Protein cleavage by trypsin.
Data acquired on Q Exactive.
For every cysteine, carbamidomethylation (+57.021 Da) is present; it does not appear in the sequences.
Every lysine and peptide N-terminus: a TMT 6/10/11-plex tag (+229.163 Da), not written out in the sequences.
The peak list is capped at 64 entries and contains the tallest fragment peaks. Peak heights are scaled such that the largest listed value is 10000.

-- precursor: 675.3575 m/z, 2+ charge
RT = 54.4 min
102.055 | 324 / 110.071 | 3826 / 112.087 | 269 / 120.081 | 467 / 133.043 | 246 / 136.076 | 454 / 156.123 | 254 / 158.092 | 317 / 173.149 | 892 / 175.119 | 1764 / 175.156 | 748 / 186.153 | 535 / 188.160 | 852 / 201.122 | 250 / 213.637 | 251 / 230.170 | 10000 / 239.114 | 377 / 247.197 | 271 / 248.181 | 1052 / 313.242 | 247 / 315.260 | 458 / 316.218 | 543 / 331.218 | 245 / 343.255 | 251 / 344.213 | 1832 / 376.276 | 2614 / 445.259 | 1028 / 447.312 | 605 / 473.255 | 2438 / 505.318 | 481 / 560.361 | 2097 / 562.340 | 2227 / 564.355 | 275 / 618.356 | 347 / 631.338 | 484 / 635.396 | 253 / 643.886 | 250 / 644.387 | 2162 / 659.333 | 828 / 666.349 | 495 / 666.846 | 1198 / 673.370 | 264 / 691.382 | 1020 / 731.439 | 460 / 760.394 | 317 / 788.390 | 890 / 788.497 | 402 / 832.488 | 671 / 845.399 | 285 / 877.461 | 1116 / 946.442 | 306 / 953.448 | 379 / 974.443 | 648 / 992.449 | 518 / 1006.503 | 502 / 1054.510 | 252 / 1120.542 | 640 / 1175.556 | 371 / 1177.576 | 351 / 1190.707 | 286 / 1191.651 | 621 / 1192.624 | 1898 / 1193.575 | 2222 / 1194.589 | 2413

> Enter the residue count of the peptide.
Its length is 7 residues.

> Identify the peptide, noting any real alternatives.
NEWEGEK
How sure: almost certain, 99%

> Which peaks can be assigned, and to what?
376.276,y1
505.318,y2
562.340,y3
691.382,y4
877.461,y5
1006.503,y6
344.213,b1
473.255,b2
659.333,b3
845.399,b5
974.443,b6
673.370,y4-H2O
316.218,a1
445.259,a2
631.338,a3
946.442,a6
666.349,p-H2O²⁺
666.846,p-NH3²⁺
102.055,immonium E
230.170,cleaved tag

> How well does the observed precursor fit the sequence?
Computed m/z 675.3587, giving -1.8 ppm error.